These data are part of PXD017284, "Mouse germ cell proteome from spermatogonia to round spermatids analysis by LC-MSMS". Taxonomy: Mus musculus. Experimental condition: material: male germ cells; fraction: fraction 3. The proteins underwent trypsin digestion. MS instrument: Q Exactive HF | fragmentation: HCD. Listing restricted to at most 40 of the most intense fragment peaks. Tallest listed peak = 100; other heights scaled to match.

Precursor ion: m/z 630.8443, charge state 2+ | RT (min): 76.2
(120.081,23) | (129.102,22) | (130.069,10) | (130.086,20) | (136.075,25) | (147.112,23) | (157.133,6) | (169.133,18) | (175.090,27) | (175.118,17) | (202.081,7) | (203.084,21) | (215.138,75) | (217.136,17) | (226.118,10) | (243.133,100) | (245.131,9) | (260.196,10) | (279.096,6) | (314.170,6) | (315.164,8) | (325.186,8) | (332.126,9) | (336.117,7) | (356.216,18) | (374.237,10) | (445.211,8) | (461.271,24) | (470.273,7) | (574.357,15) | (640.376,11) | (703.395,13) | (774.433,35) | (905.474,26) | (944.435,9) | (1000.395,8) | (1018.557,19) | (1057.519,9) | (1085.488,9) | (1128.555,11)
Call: LELMAEISNLK, 99%
PTMs: none
Molecular formula: C55H97N13O18S
Precursor mass error: -4.3 ppm
Intensity explained: 73%
Bond coverage: 9 of 10
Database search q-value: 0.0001
Protein match: Liprin-beta-1 (Ppfibp1, Q8C8U0)
Location: 170-180
Taxon: Mus musculus
Measured neutral mass: 1259.674 Da
Peak identities: 129.10 (y1-H2O); 130.09 (y1-NH3); 147.11 (y1); 175.09 (internal-MA-CO); 202.08 (internal-SN); 203.08 (internal-MA); 215.14 (a2); 217.14 (internal-LM-CO); 243.13 (b2); 245.13 (internal-LM); 260.20 (y2); 314.17 (internal-AEI); 315.16 (internal-ISN); 332.13 (internal-MAE); 356.22 (b3); 374.24 (y3); 445.21 (internal-ELMA); 461.27 (y4); 574.36 (y5); 703.40 (y6); 774.43 (y7); 905.47 (y8); 1018.56 (y9)